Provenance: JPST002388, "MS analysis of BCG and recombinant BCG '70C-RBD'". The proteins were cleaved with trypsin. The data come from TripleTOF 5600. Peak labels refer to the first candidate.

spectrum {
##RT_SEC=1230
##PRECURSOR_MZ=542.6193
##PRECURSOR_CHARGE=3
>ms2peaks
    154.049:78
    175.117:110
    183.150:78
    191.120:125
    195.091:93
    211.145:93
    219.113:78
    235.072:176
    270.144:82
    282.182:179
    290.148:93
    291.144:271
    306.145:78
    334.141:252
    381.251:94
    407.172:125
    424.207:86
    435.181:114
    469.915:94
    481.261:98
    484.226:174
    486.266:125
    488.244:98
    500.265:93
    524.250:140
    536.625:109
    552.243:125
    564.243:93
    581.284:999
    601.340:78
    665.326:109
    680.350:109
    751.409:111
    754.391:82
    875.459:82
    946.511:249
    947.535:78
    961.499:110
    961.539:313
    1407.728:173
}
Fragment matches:
y_1 +R	175.117
y_2 +D	290.148
y_4 +GH	484.226
y_5 +P	581.284
y_5^2	291.144
y_6 +V	680.350
y_9 +PLA	961.539
y_9^2	481.261
y_13	1407.728
y_13^3	469.915
b_2 +AF	219.113
b_3 +S	306.145
b_5 +M[+15.9949]V	552.243
b_6 +L	665.326
b_8 +PL	875.459
b_9 +A	946.511
y_5-NH3	564.243
a_2	191.120
a_5	524.250
precursor-H2O^3	536.625
int. LP-CO	183.150
int. LP	211.145
int. SM[+15.9949]	235.072
int. PLA	282.182
int. SM[+15.9949]V	334.141
int. PLAV	381.251
Peptide: AFSM[+15.9949]VLPLAVPGHDR - almost certain
PTMs: oxidation on M4; Elemental formula: C73H116N20O20S; Intensity explained: 77%; Peptide ends: one end was not made by the enzyme; Order not shown by the fragments: A1-F2, M4-V5, P7-L8, G12-H13